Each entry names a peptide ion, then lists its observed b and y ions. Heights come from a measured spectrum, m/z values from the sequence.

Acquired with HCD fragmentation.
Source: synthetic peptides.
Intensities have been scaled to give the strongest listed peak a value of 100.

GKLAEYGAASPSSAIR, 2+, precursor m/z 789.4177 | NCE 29
(175.119, 10%) (y1),(186.124, 29%) (b2),(288.203, 2%) (y2),(299.208, 20%) (b3),(359.240, 2%) (y3)
(370.245, 18%) (b4),(499.287, 20%) (b5),(533.304, 2%) (y5),(540.278, 1%) (y11^2),(630.357, 31%) (y6)
(662.351, 22%) (b6),(717.389, 34%) (y7),(719.372, 6%) (b7),(760.907, 3%) (y15^2),(788.426, 39%) (y8)
(790.409, 9%) (b8),(859.463, 26%) (y9),(861.446, 9%) (b9),(916.485, 100%) (y10),(948.479, 8%) (b10)
(1079.548, 84%) (y11),(1208.591, 50%) (y12),(1279.628, 55%) (y13),(1392.712, 22%) (y14),(1403.717, 3%) (b15)

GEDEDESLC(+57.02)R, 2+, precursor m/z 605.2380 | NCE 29
(175.119, 43%) (y1),(187.071, 78%) (b2),(302.098, 29%) (b3),(335.150, 26%) (y2),(448.234, 16%) (y3)
(512.206, 27%) (y8^2),(535.266, 72%) (y4),(664.308, 60%) (y5),(779.335, 100%) (y6),(908.378, 42%) (y7)
(1023.405, 75%) (y8)

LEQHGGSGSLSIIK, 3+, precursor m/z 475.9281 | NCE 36
(147.113, 100%) (y1),(243.134, 17%) (b2),(260.197, 81%) (y2),(371.193, 3%) (b3),(373.281, 14%) (y3)
(427.194, 3%) (b9^2),(460.313, 49%) (y4),(508.251, 4%) (b4),(528.296, 37%) (y11^2),(573.397, 14%) (y5)
(660.429, 10%) (y6),(717.451, 13%) (y7),(766.348, 4%) (b8),(804.483, 9%) (y8),(853.380, 18%) (b9)
(861.504, 10%) (y9),(918.525, 51%) (y10),(1053.496, 8%) (b11),(1055.584, 9%) (y11)

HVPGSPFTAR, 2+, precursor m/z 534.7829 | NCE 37
(175.119, 13%) (y1),(237.135, 32%) (b2),(246.156, 1%) (y2),(347.204, 1%) (y3),(416.719, 1%) (y8^2)
(591.325, 4%) (y5),(678.357, 1%) (y6),(735.378, 3%) (y7),(832.431, 100%) (y8),(931.500, 3%) (y9)

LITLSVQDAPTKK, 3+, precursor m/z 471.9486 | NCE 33
(147.113, 18%) (y1),(227.175, 53%) (b2),(237.158, 9%) (y4^2),(272.676, 7%) (y5^2),(275.208, 16%) (y2)
(328.223, 11%) (b3),(330.190, 1%) (y6^2),(376.255, 9%) (y3),(394.219, 16%) (y7^2),(441.307, 1%) (b4)
(443.753, 14%) (y8^2),(473.308, 87%) (y4),(487.269, 48%) (y9^2),(528.339, 3%) (b5),(543.811, 20%) (y10^2)
(544.345, 58%) (y5),(594.335, 41%) (y11^2),(627.408, 1%) (b6),(650.877, 7%) (y12^2),(659.372, 55%) (y6)
(787.431, 56%) (y7),(870.493, 1%) (b8),(886.499, 27%) (y8),(973.531, 100%) (y9),(1086.615, 6%) (y10)
(1187.663, 1%) (y11)

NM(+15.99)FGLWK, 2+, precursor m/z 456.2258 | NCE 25
(147.113, 26%) (y1),(262.086, 46%) (b2),(333.192, 32%) (y2),(399.204, 11%) (y6^2),(409.154, 4%) (b3)
(446.276, 6%) (y3),(466.175, 5%) (b4),(503.298, 51%) (y4),(579.260, 5%) (b5),(650.366, 100%) (y5)
(765.339, 1%) (b6),(797.401, 8%) (y6)

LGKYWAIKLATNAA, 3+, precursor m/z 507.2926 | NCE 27
(161.092, 43%) (y2),(171.113, 11%) (b2),(299.208, 11%) (b3),(324.679, 3%) (b5^2),(360.197, 11%) (b6^2)
(416.739, 4%) (b7^2),(462.271, 21%) (b4),(537.329, 5%) (b9^2),(572.847, 18%) (b10^2),(623.371, 23%) (b11^2)
(648.350, 19%) (b5),(680.393, 100%) (b12^2),(688.399, 6%) (y7),(703.893, 4%) (y13^2),(715.911, 23%) (b13^2)
(719.388, 38%) (b6),(832.472, 46%) (b7)

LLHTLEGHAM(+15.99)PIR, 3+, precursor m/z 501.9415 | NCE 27
(175.119, 8%) (y1),(227.175, 14%) (b2),(266.649, 1%) (y4^2),(288.203, 1%) (y2),(302.168, 5%) (y5^2)
(364.234, 35%) (b3),(370.697, 7%) (y6^2),(385.256, 21%) (y3),(399.208, 41%) (y7^2),(451.248, 13%) (b8^2)
(463.729, 12%) (y8^2),(465.282, 7%) (b4),(486.767, 7%) (b9^2),(520.271, 29%) (y9^2),(532.291, 12%) (y4)
(560.284, 5%) (b10^2),(570.795, 100%) (y10^2),(578.366, 2%) (b5),(603.328, 22%) (y5),(608.811, 1%) (b11^2)
(639.325, 86%) (y11^2),(665.353, 1%) (b12^2),(695.867, 6%) (y12^2),(707.409, 6%) (b6),(740.387, 2%) (y6)
(764.430, 4%) (b7),(797.409, 5%) (y7),(901.489, 1%) (b8),(926.451, 4%) (y8),(1039.535, 4%) (y9)
(1140.583, 1%) (y10)